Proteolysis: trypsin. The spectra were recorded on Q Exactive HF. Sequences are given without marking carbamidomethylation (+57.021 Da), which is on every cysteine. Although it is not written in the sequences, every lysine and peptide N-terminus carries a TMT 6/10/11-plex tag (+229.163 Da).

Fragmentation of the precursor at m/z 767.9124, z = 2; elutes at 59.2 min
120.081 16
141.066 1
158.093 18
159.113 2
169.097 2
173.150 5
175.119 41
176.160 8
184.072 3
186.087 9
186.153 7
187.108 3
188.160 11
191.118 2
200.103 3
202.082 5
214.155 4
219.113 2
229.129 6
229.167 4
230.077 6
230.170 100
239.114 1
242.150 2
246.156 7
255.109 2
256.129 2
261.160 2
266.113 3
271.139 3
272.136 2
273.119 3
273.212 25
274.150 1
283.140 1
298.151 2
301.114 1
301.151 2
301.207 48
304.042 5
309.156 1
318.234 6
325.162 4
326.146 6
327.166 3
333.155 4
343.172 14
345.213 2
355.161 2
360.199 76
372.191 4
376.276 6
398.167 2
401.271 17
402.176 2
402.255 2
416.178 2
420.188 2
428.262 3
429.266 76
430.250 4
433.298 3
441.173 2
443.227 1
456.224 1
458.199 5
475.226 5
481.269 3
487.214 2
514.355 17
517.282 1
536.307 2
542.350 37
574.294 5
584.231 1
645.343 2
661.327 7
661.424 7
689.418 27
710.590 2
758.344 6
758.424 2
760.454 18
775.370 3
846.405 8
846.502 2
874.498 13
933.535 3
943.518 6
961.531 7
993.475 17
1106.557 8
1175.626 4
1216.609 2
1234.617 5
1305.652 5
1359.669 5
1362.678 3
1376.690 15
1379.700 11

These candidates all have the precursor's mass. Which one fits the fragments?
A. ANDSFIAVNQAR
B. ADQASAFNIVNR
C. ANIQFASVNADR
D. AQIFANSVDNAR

Answer: D, AQIFANSVDNAR. b and y ions that find a matching peak: 4 for A, 3 for B, 8 for C and 19 for D.

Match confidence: very high, 99%
Peak identities: 175.12 -> y1, 246.16 -> y2, 360.20 -> y3, 475.23 -> y4, 574.29 -> y5, 661.33 -> y6, 775.37 -> y7, 846.41 -> y8, 993.48 -> y9, 1106.56 -> y10, 1234.62 -> y11, 301.21 -> b1, 429.27 -> b2, 542.35 -> b3, 689.42 -> b4, 760.45 -> b5, 874.50 -> b6, 961.53 -> b7, 1175.63 -> b9, 158.09 -> y1-NH3, 229.13 -> y2-NH3, 343.17 -> y3-NH3, 458.20 -> y4-NH3, 758.34 -> y7-NH3, 1216.61 -> y11-H2O, 943.52 -> b7-H2O, 273.21 -> a1, 401.27 -> a2, 514.36 -> a3, 661.42 -> a4, 846.50 -> a6, 933.54 -> a7, 159.11 -> int. SV-CO, 169.10 -> int. SV-H2O, 184.07 -> int. NS-H2O, 186.09 -> int. AN, 187.11 -> int. SV, 191.12 -> int. FA-CO, 202.08 -> int. NS, 214.16 -> int. QI-CO, 219.11 -> int. FA, 230.08 -> int. DN, 242.15 -> int. QI, 255.11 -> int. ANS-H2O, 261.16 -> int. IF, 273.12 -> int. ANS, 283.14 -> int. NSV-H2O, 301.11 -> int. DNA, 301.15 -> int. NSV, 333.16 -> int. FAN, 416.18 -> int. NSVD, 420.19 -> int. FANS, 120.08 -> imm. F, 230.17 -> intact tag